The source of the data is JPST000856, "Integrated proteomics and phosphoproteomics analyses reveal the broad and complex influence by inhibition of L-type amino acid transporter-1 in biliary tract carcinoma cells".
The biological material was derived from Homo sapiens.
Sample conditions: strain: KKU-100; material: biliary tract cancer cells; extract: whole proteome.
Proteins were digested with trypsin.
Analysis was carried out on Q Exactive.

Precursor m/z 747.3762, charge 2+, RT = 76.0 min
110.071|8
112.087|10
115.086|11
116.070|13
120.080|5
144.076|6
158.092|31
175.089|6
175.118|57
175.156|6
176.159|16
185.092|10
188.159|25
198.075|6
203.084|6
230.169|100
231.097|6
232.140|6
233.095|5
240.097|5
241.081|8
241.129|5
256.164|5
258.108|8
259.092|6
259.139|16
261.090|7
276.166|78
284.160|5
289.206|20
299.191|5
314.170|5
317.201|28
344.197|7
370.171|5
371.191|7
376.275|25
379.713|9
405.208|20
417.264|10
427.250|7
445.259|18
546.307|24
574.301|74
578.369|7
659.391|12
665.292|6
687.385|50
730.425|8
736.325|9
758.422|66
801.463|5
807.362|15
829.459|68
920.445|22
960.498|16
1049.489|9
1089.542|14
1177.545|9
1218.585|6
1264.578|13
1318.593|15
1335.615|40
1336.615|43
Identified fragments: [(112.087, "R-NH3 immonium"), (158.092, "y1-NH3"), (175.089, "int(AM-CO)"), (175.118, "y1"), (203.084, "int(AM)"), (230.169, "whole tag"), (231.097, "int(ET)"), (233.095, "int(ME-CO)"), (240.097, "int(QE-H2O)"), (241.081, "int(EE-H2O)"), (256.164, "int(LAA)"), (258.108, "int(QE)"), (259.092, "int(EE)"), (259.139, "y2-NH3"), (261.090, "int(ME)"), (276.166, "y2"), (289.206, "a1"), (314.170, "int(ELA)"), (317.201, "b1"), (371.191, "int(QEL)"), (405.208, "y3"), (417.264, "a2"), (427.250, "b2-H2O"), (445.259, "b2"), (546.307, "a3"), (574.301, "b3"), (659.391, "a4"), (665.292, "y5"), (687.385, "b4"), (730.425, "a5"), (736.325, "y6"), (758.422, "b5"), (801.463, "a6"), (807.362, "y7"), (829.459, "b6"), (920.445, "y8"), (960.498, "b7"), (1049.489, "y9"), (1089.542, "b8"), (1177.545, "y10"), (1218.585, "b9")]
First choice: [+229.1629]-SQELAAMEETR - 0.99
Theoretical neutral mass: 1492.7394 Da; Error: -1.1 ppm; Intensity explained: 75%; Bond coverage: 10 of 10; Taxon: Homo sapiens; Measured neutral mass: 1492.738 Da